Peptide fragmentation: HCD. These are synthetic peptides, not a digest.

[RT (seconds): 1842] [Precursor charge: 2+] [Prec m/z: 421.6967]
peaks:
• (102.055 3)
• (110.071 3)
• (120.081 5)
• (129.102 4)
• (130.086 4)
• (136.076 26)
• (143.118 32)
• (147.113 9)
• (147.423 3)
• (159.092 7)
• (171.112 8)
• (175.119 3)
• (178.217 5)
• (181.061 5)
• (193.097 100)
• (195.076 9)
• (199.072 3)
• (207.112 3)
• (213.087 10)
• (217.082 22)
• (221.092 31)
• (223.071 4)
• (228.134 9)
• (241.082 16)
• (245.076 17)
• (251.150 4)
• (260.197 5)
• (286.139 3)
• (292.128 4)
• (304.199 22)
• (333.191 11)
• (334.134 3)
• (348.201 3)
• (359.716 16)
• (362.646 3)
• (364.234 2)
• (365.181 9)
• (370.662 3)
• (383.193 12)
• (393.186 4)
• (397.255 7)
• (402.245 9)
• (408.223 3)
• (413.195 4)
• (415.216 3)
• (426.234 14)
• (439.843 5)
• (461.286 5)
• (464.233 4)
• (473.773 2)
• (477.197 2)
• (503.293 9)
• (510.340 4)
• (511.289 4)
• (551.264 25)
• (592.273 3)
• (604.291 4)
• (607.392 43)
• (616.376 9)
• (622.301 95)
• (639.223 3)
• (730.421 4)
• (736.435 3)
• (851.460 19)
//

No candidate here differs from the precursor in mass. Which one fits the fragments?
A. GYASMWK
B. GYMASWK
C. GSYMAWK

Best fit: A

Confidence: 99%
Ion assignments:
  129.10 y(1)-18
  130.09 y(1)-17
  136.08 imm. Y
  147.11 y(1)
  159.09 imm. W
  193.10 a(2)
  221.09 b(2)
  292.13 b(3)
  333.19 y(2)
  393.19 y(6)^2+
  464.23 y(3)
  551.26 y(4)
  604.29 y(5)-18
  622.30 y(5)